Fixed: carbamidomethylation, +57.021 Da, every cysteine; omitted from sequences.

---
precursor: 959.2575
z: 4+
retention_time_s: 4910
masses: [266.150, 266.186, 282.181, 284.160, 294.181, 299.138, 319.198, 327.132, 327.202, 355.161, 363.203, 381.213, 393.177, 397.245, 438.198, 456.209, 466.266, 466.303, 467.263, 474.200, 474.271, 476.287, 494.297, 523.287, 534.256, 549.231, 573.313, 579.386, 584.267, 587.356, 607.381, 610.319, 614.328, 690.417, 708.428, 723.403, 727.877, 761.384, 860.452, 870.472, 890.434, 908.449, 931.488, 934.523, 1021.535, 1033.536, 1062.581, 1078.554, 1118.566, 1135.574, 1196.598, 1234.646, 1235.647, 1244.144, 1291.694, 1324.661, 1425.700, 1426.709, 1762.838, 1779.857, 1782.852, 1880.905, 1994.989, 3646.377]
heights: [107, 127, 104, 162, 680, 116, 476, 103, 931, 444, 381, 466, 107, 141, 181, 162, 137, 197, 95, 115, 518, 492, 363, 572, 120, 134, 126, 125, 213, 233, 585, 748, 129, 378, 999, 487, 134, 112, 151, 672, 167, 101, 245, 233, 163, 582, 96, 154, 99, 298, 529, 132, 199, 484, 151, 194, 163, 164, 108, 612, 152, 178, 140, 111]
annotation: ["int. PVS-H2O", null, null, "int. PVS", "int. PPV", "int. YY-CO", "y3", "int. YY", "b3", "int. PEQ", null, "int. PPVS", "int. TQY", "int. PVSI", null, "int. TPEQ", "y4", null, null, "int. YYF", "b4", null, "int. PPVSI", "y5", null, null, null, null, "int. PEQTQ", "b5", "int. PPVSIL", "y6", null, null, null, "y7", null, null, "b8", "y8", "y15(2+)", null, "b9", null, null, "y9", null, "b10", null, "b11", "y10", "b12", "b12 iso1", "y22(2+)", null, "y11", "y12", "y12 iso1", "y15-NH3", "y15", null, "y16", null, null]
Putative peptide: NVIFLSADAFGVLPPVSILTPEQTQYYFLSGFTAK
How sure: secure, 99%
Competing matches: none found
Elemental formula: C183H273N39O51
Precursor error: +1.1 ppm
Intensity explained: 72%
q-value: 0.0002
Neutral mass: 3833.001 Da

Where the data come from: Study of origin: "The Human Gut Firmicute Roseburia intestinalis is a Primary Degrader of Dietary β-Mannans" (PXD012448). Material from Roseburia intestinalis L1-82 was analysed. The sample: strain: L1-82; genome: PRJNA30005; medium: YCFA with 0.5% acetylated galactoglucomannan; time: mid-exponential phase. Protease for the digest: trypsin. Fragment spectra were generated by HCD and measured on Q Exactive.